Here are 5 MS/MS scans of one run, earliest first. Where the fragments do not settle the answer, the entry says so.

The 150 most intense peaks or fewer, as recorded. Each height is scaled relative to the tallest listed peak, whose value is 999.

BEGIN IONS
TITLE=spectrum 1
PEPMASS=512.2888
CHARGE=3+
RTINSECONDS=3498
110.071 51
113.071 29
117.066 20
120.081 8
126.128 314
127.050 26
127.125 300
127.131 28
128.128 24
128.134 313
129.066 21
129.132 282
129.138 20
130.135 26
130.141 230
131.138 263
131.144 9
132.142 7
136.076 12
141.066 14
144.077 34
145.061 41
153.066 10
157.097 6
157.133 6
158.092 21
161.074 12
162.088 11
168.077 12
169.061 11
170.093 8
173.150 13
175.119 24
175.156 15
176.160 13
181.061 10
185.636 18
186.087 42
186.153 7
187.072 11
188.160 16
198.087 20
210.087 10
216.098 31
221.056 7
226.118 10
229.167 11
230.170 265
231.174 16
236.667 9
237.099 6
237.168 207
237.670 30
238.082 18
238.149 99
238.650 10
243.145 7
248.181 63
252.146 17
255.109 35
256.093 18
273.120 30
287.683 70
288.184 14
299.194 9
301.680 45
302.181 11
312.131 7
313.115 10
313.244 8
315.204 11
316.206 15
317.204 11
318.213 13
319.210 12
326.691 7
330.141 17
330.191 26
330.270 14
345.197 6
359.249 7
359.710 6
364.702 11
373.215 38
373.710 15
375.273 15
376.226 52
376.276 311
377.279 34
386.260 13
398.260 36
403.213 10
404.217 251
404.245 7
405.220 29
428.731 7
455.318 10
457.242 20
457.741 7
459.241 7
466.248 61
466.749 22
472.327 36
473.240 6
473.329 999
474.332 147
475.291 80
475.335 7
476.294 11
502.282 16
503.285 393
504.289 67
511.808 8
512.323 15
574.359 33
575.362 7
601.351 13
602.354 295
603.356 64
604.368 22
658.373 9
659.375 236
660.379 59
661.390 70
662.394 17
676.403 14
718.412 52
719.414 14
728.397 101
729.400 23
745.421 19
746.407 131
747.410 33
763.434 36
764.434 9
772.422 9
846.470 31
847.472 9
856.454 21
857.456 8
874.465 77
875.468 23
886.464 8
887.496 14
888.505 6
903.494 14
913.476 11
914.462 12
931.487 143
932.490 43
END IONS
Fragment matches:
- 376.276: y1 +K[+229.1629]
- 473.329: y2 +P
- 237.168: y2^2
- 604.368: y3 +M
- 661.390: y4 +G
- 404.217: b1 +[+229.1629]-C[+71.0371]
- 503.285: b2 +V
- 602.354: b3 +V
- 659.375: b4 +G
- 746.407: b5 +S
- 874.465: b6 +Q
- 931.487: b7 +G
- 359.249: y1-17
- 455.318: y2-18
- 772.422: y5-17
- 728.397: b5-18
- 856.454: b6-18
- 913.476: b7-18
- 914.462: b7-17
- 376.226: a1
- 475.291: a2
- 574.359: a3
- 718.412: a5
- 846.470: a6
- 903.494: a7
- 117.066: int GS-28
- 127.050: int GS-18
- 145.061: int GS
- 157.097: int VG
- 158.092: int QG-28
- 186.087: int QG
- 198.087: int SQ-18
- 216.098: int SQ
- 255.109: int GSQ-18
- 273.120: int GSQ
- 330.141: int GSQG
- 230.170: cleaved tag
- 126.128: tag reporter
- 127.125: tag reporter
- 127.131: tag reporter
- 128.128: tag reporter
- 128.134: tag reporter
- 129.132: tag reporter
- 129.138: tag reporter
- 130.135: tag reporter
- 130.141: tag reporter
- 131.138: tag reporter
- 131.144: tag reporter
- 132.142: tag reporter+i
- 231.174: cleaved tag+i
- 237.670: y2^2+i
- 377.279: y1+i
- 405.220: b1+i
- 474.332: y2+i
- 475.335: y2+2i
- 476.294: a2+i
- 504.289: b2+i
- 575.362: a3+i
- 603.356: b3+i
- 660.379: b4+i
- 662.394: y4+i
- 719.414: a5+i
- 729.400: b5-18+i
- 747.410: b5+i
- 847.472: a6+i
- 857.456: b6-18+i
- 875.468: b6+i
- 932.490: b7+i
Possible peptides:
* [+229.1629]-C[+71.0371]VVGSQGMPK[+229.1629] (prob. 90%)

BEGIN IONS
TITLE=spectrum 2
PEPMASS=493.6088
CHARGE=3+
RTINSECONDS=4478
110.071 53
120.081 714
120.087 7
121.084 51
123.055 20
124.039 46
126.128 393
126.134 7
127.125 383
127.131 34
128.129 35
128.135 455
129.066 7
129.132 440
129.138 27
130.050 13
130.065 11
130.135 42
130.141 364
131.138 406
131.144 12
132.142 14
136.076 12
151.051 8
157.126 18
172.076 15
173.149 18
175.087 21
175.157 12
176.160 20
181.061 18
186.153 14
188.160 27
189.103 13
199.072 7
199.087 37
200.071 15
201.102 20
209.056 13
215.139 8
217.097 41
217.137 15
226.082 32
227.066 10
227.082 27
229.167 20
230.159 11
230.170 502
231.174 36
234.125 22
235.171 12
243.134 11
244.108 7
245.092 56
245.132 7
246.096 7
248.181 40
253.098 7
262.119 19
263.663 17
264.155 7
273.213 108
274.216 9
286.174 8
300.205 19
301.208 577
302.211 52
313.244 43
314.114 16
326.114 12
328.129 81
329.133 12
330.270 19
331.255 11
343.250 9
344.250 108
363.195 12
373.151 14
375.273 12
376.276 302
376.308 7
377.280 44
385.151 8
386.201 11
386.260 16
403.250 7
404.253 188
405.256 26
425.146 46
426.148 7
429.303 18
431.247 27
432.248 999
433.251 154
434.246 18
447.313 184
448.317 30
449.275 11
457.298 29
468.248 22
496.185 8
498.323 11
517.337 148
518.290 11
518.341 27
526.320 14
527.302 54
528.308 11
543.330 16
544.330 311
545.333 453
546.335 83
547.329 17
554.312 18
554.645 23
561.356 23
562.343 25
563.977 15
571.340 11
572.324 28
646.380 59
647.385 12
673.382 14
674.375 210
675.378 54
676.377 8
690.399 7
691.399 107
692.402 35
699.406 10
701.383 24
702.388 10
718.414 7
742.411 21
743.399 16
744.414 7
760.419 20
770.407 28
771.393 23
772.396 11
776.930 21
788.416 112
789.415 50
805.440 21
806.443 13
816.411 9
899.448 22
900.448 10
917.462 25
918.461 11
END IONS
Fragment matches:
- 376.276: y1 +K(tmt)
- 447.313: y2 +A
- 544.330: y3 +N(-nh3)
- 691.399: y4 +F
- 805.440: y5 +N
- 301.208: b1 +(tmt)-A
- 432.248: b2 +M
- 545.333: b3 +I
- 674.375: b4 +E
- 788.416: b5 +N
- 429.303: y2-18
- 526.320: y3-18
- 527.302: y3-17
- 264.155: y3-17^2
- 770.407: b5-18
- 771.393: b5-17
- 273.213: a1
- 404.253: a2
- 517.337: a3
- 646.380: a4
- 760.419: a5
- 215.139: int IE-28
- 217.097: int FN(-nh3)-28
- 217.137: int MI-28
- 234.125: int NF-28
- 243.134: int IE
- 245.092: int FN(-nh3)
- 245.132: int MI
- 262.119: int NF
- 120.081: immonium F
- 230.170: cleaved tag
- 126.128: tag reporter
- 126.134: tag reporter
- 127.125: tag reporter
- 127.131: tag reporter
- 128.129: tag reporter
- 128.135: tag reporter
- 129.132: tag reporter
- 129.138: tag reporter
- 130.135: tag reporter
- 130.141: tag reporter
- 131.138: tag reporter
- 131.144: tag reporter
- 121.084: immonium F+i
- 132.142: tag reporter+i
- 231.174: cleaved tag+i
- 246.096: int FN(-nh3)+i
- 274.216: a1+i
- 302.211: b1+i
- 377.280: y1+i
- 405.256: a2+i
- 433.251: b2+i
- 448.317: y2+i
- 518.341: a3+i
- 528.308: y3-17+i
- 546.335: b3+i
- 647.385: a4+i
- 675.378: b4+i
- 676.377: b4+2i
- 692.402: y4+i
- 772.396: b5-17+i
- 789.415: b5+i
- 806.443: y5+i
Possible peptides:
* (tmt)-AMIENFN(-nh3)AK(tmt) (prob. 75%)
* something unlisted (prob. 25%)

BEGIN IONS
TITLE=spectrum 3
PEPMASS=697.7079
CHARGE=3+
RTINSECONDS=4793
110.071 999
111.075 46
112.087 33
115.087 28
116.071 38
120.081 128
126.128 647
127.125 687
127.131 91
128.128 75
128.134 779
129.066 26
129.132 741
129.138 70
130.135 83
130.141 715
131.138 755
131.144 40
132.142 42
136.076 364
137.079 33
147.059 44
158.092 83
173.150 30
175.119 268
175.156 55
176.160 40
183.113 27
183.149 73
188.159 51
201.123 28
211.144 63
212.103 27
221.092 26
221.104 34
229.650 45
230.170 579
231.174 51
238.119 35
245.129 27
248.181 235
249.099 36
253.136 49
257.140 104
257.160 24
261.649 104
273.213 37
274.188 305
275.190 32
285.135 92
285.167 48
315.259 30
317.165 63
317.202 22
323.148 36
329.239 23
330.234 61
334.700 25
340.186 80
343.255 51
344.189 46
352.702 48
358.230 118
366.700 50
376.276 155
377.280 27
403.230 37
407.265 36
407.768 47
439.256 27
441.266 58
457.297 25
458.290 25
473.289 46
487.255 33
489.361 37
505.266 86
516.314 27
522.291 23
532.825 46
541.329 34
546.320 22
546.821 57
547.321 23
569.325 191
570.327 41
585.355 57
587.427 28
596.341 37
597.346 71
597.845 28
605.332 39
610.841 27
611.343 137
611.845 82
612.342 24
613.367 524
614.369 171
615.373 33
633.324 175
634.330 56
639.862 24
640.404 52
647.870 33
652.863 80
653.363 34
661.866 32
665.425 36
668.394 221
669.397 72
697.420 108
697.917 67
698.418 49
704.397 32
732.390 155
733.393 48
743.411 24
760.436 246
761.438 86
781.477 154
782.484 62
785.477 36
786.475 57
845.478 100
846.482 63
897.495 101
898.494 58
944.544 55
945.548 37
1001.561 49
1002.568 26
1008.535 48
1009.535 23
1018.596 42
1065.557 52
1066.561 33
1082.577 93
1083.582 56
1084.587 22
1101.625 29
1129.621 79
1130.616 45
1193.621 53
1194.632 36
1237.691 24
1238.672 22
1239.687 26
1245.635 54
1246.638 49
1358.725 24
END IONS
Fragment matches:
- 175.119: y1 +R
- 274.188: y2 +V
- 403.230: y3 +E
- 516.314: y4 +I
- 613.367: y5 +P
- 760.436: y6 +F
- 897.495: y7 +H
- 1082.577: y9 +GQ
- 1245.635: y10 +Y
- 1358.725: y11 +L
- 358.230: b1 +(tmt)-Q
- 505.266: b2 +M(ox)
- 633.324: b3 +Q
- 732.390: b4 +V
- 845.478: b5 +L
- 1008.535: b6 +Y
- 1065.557: b7 +G
- 1193.621: b8 +Q
- 158.092: y1-17
- 257.160: y2-17
- 596.341: y5-17
- 743.411: y6-17
- 441.266: b2-64
- 487.255: b2-18
- 569.325: b3-64
- 668.394: b4-64
- 781.477: b5-64
- 944.544: b6-64
- 1001.561: b7-64
- 1129.621: b8-64
- 330.234: a1
- 605.332: a3
- 704.397: a4
- 183.149: int PI-28
- 211.144: int PI
- 221.092: int YG
- 245.129: int FP
- 257.140: int HF-28
- 285.135: int HF
- 323.148: int GQH
- 340.186: int PIE
- 439.256: int PIEV
- 110.071: immonium H
- 112.087: immonium R-17
- 120.081: immonium F
- 136.076: immonium Y
- 230.170: cleaved tag
- 126.128: tag reporter
- 127.125: tag reporter
- 127.131: tag reporter
- 128.128: tag reporter
- 128.134: tag reporter
- 129.132: tag reporter
- 129.138: tag reporter
- 130.135: tag reporter
- 130.141: tag reporter
- 131.138: tag reporter
- 131.144: tag reporter
- 111.075: immonium H+i
- 132.142: tag reporter+i
- 137.079: immonium Y+i
- 231.174: cleaved tag+i
- 275.190: y2+i
- 570.327: b3-64+i
- 597.346: y5-17+i
- 614.369: y5+i
- 615.373: y5+2i
- 634.330: b3+i
- 669.397: b4-64+i
- 733.393: b4+i
- 761.438: y6+i
- 782.484: b5-64+i
- 846.482: b5+i
- 898.494: y7+i
- 945.548: b6-64+i
- 1002.568: b7-64+i
- 1009.535: b6+i
- 1066.561: b7+i
- 1083.582: y9+i
- 1084.587: y9+2i
- 1130.616: b8-64+i
- 1194.632: b8+i
- 1246.638: y10+i
Possible peptides:
* (tmt)-QM(ox)QVLYGQHFPIEVR at M+1 (prob. 99%)
Theoretical neutral mass: 2089.0982 Da

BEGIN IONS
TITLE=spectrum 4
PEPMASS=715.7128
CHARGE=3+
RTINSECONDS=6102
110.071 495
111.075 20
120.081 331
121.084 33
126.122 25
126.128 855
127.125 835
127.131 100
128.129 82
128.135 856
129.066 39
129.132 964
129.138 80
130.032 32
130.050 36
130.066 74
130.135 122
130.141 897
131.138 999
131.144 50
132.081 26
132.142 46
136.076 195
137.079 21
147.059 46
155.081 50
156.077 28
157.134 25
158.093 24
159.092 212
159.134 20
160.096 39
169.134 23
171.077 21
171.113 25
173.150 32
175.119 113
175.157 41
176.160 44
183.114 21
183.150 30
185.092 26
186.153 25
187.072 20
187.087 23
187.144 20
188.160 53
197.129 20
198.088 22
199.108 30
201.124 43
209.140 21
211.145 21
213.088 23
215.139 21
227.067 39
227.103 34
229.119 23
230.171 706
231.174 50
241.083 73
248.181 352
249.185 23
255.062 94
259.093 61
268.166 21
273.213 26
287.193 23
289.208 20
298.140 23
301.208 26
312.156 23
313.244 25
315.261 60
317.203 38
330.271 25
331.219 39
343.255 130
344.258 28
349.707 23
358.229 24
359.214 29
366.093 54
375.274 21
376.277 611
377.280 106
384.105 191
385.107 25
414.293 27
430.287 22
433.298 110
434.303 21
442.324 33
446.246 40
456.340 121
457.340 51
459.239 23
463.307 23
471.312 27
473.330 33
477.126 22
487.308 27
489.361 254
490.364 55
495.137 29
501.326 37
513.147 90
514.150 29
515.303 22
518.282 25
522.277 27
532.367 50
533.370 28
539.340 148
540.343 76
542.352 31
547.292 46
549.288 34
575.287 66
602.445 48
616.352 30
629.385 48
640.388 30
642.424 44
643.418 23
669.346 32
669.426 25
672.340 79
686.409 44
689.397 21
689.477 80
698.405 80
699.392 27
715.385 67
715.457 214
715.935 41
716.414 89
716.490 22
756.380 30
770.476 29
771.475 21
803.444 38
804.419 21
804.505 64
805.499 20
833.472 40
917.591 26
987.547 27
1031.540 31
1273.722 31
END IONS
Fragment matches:
- 376.277: y1 +K[+229.1629]
- 539.340: y2 +Y
- 640.388: y3 +T
- 331.219: b1 +[+229.1629]-T
- 430.287: b2 +V
- 501.326: b3 +A
- 629.385: b4 +Q
- 1031.540: b7 +C[+71.0371]VE
- 473.330: a3
- 120.081: immonium F
- 136.076: immonium Y
- 230.171: cleaved tag
- 126.122: tag reporter
- 126.128: tag reporter
- 127.125: tag reporter
- 127.131: tag reporter
- 128.129: tag reporter
- 128.135: tag reporter
- 129.132: tag reporter
- 129.138: tag reporter
- 130.135: tag reporter
- 130.141: tag reporter
- 131.138: tag reporter
- 131.144: tag reporter
- 121.084: immonium F+i
- 132.142: tag reporter+i
- 137.079: immonium Y+i
- 231.174: cleaved tag+i
- 377.280: y1+i
- 540.343: y2+i
Possible peptides:
* [+229.1629]-TVAQC[+71.0371]VEFYYTYK[+229.1629] at M+1 (prob. 85%)
* something unlisted (prob. 15%)

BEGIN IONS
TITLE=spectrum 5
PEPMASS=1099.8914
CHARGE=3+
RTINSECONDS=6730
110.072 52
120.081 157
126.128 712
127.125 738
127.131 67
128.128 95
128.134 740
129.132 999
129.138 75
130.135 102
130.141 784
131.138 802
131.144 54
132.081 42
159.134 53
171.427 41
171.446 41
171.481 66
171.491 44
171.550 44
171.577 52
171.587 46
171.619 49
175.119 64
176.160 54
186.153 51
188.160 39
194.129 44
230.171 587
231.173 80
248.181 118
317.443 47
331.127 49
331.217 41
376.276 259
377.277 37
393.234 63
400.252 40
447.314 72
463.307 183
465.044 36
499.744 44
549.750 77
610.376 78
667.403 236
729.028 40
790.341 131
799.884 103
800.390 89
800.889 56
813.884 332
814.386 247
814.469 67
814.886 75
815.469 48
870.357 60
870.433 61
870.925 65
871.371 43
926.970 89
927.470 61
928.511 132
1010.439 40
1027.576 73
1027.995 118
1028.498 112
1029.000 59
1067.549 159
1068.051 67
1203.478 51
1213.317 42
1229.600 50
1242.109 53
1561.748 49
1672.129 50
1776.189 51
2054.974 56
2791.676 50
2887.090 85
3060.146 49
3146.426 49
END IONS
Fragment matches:
- 376.276: y1 +K[+229.1629]
- 463.307: y2 +S
- 610.376: y3 +F
- 667.403: y4 +G
- 814.469: y5 +F
- 928.511: y6 +N
- 1027.576: y7 +V
- 393.234: b1 +[+229.1629]-Y
- 813.884: b11^2
- 870.433: b12^2 +I
- 926.970: b13^2 +L
- 2054.974: b15 +SD
- 1027.995: b15^2
- 1242.109: b19^2
- 331.127: int SDQ
- 120.081: immonium F
- 230.171: cleaved tag
- 126.128: tag reporter
- 127.125: tag reporter
- 127.131: tag reporter
- 128.128: tag reporter
- 128.134: tag reporter
- 129.132: tag reporter
- 129.138: tag reporter
- 130.135: tag reporter
- 130.141: tag reporter
- 131.138: tag reporter
- 131.144: tag reporter
- 231.173: cleaved tag+i
- 377.277: y1+i
- 814.386: b11^2+i
- 814.886: b11^2+2i
- 815.469: y5+i
- 927.470: b13^2+i
- 1028.498: b15^2+i
- 1029.000: b15^2+2i
Possible peptides:
* [+229.1629]-YC[+71.0371]MGDRPVQFEILSDQSVNFGFSK[+229.1629] at M+1 (prob. 90%)

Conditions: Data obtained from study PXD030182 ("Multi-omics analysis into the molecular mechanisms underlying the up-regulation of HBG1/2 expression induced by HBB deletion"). The material is from Homo sapiens. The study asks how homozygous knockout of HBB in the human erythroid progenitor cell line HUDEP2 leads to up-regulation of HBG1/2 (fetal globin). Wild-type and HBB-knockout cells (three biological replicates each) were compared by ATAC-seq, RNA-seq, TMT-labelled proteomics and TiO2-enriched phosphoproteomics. FASP trypsin digestion, 6-plex TMT labelling, HPLC peptide fractionation, TiO2 phosphopeptide enrichment; nano-LC (EASY-nLC 1000) C18 gradient with formic acid/acetonitrile, Orbitrap Exploris 480, DDA top-15 HCD. The sample: strain: HUDEP2; material: cells; mixed conditions: wild type and HBB knockout. The digesting enzyme was trypsin. Dissociation method: HCD.